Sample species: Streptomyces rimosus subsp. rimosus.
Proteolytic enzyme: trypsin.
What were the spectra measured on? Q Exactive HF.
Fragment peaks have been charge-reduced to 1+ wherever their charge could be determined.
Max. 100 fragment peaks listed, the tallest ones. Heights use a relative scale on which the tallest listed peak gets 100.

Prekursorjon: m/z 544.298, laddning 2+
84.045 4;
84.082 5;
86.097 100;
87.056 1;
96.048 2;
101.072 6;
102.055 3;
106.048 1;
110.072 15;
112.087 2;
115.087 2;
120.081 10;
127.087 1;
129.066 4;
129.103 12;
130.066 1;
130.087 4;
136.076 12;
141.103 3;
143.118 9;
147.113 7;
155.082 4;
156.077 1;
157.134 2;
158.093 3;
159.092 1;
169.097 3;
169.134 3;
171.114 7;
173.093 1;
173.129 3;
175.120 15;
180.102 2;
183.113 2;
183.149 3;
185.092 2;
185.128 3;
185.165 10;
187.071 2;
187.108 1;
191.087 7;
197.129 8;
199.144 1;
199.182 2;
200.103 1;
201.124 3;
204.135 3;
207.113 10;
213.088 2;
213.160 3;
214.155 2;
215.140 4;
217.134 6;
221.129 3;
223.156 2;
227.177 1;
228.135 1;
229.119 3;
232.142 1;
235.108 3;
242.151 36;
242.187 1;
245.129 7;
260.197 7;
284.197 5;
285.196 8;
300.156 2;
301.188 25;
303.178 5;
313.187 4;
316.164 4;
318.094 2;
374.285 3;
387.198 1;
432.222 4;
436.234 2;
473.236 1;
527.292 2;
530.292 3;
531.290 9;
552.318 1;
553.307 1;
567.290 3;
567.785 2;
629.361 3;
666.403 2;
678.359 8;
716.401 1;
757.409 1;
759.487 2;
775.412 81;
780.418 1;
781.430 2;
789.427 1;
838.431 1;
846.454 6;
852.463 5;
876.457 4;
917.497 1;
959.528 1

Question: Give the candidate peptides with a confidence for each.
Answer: GALAPFVEAGR (confidence 99%)

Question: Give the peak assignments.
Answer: 175.12 [y1], 232.14 [y2], 303.18 [y3], 432.22 [y4], 531.29 [y5], 678.36 [y6], 775.41 [y7], 846.45 [y8], 959.53 [y9], 129.07 [b2], 242.15 [b3], 313.19 [b4], 158.09 [y1-NH3], 101.07 [a2], 214.16 [a3], 141.10 [internal-AP-CO], 157.13 [internal-AL-CO], 169.10 [internal-AP], 185.13 [internal-AL], 201.12 [internal-VE-CO], 217.13 [internal-PF-CO], 229.12 [internal-VE], 245.13 [internal-PF], 300.16 [internal-VEA], 316.16 [internal-APF], 84.05 [Imm-E-H2O], 86.10 [Imm-L/I], 102.06 [Imm-E], 112.09 [Imm-R-NH3], 120.08 [Imm-F]

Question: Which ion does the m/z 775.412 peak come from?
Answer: m/z 775.412 corresponds to y7, i.e. the last 7 residues (PFVEAGR), charge 1+.